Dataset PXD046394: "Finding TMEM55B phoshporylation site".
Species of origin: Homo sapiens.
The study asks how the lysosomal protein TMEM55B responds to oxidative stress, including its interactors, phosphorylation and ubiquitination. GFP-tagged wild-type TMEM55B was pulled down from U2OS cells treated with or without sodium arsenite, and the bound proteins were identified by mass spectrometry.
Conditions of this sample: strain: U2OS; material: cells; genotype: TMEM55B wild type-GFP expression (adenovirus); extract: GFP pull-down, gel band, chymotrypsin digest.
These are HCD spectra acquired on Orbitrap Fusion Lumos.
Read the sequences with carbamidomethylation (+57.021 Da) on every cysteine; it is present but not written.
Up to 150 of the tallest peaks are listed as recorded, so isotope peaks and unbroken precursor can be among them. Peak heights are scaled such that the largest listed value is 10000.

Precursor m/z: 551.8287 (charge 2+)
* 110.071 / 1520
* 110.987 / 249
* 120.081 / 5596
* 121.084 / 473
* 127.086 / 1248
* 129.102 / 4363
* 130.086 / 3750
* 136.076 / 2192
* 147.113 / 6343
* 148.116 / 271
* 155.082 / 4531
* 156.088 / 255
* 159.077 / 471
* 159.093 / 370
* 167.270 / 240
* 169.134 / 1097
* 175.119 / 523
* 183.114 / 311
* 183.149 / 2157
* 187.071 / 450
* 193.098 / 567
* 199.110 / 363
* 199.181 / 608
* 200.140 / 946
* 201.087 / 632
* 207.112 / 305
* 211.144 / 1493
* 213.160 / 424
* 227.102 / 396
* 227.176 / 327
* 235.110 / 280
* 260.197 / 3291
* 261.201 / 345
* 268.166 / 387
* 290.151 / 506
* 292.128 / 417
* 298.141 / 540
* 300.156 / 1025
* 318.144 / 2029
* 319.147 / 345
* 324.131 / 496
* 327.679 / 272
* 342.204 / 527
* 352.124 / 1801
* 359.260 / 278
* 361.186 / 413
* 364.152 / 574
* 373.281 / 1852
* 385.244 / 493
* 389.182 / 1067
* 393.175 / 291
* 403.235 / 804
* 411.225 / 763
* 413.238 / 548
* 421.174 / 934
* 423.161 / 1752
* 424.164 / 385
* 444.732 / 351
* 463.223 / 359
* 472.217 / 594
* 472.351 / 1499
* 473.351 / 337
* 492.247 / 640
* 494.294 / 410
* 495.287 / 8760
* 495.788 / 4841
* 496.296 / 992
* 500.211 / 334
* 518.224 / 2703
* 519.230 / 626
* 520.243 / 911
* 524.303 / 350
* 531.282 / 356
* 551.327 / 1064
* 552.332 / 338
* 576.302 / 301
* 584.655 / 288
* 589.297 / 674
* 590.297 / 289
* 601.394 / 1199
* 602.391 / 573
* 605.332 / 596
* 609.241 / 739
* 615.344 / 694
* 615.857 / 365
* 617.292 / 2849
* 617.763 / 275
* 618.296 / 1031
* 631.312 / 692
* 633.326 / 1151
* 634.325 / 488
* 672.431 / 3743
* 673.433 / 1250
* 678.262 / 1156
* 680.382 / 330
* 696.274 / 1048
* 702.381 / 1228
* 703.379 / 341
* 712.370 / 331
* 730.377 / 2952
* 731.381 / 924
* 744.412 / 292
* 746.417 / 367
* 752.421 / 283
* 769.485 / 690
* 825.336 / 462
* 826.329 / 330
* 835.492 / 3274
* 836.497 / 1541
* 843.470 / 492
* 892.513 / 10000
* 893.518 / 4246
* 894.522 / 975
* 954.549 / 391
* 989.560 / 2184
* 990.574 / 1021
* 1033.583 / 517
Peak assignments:
127.086 internal PG-CO
129.102 y1-H2O+
130.086 y1-NH3+
136.076 immonium Y
147.113 y1+
148.116 y1+ M+1
155.082 internal PG
183.149 a2+
199.181 internal LL-CO
201.087 internal AE
211.144 b2+
213.160 internal VL
227.176 internal LL
260.197 y2+
261.201 y2+ M+1
268.166 b3+
292.128 internal GYA
300.156 internal AEV
318.144 internal PGY
319.147 internal PGY M+1
342.204 internal EVL
364.152 internal YAE
373.281 y3+
389.182 internal PGYA
413.238 internal AEVL
421.174 internal GYAE
472.351 y4+
473.351 y4+ M+1
495.287 y9++
495.788 y9++ M+1
518.224 internal PGYAE
519.230 internal PGYAE M+1
601.394 y5+
617.292 internal PGYAEV
618.296 internal PGYAEV M+1
631.312 b6+
672.431 y6+
673.433 y6+ M+1
702.381 a7+
703.379 a7+ M+1
712.370 b7-H2O+
730.377 b7+
731.381 b7+ M+1
835.492 y7+
836.497 y7+ M+1
843.470 b8+
892.513 y8+
893.518 y8+ M+1
894.522 y8+ M+2
989.560 y9+
Call: LPGYAEVLLK, very high, 99%
Monoisotopic mass: 1101.6434 Da; Matched intensity: 70%; Source protein: Dual E2 ubiquitin-conjugating enzyme/E3 ubiquitin-protein ligase BIRC6 (BIRC6, Q9NR09); Location: 4167-4176; Measured neutral mass: 1101.643 Da; Residues the ladder does not order: none